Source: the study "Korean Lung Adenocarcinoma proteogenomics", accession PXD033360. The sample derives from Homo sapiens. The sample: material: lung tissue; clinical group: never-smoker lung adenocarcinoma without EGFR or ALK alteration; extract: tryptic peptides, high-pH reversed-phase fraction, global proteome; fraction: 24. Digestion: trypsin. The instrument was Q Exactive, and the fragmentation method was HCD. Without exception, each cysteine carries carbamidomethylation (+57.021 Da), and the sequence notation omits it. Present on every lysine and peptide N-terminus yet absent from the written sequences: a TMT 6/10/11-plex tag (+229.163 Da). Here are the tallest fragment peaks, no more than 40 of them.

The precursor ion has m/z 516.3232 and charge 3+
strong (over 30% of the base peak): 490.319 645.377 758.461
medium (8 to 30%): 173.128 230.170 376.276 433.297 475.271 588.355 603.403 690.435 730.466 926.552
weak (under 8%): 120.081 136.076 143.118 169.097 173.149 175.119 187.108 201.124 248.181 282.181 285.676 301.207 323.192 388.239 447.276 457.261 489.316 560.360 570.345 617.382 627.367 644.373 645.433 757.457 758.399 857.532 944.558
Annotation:
169.097,VS-H2O internal
173.128,SL-CO internal
187.108,VS internal
201.124,SL internal
230.170,tag ion
301.207,b1
376.276,y1
388.239,b2
433.297,y2
447.276,a3
457.261,b3-H2O
475.271,b3
490.319,y3
560.360,a4
570.345,b4-H2O
588.355,b4
603.403,y4
617.382,a5
627.367,b5-H2O
645.377,b5
690.435,y5
730.466,a6
758.461,b6
857.532,b7
926.552,b8-H2O
944.558,b8
Best hit: ASSLGLVSLGGK, 99%
Formula: C63[13C]8H125N15[15N]2O20; Share of listed intensity explained: 92%; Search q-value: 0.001; From protein: Serpin H1 (SERPINH1, P50454); Location: 75-86; Neutral mass: 1545.948 Da; Order not shown by the fragments: none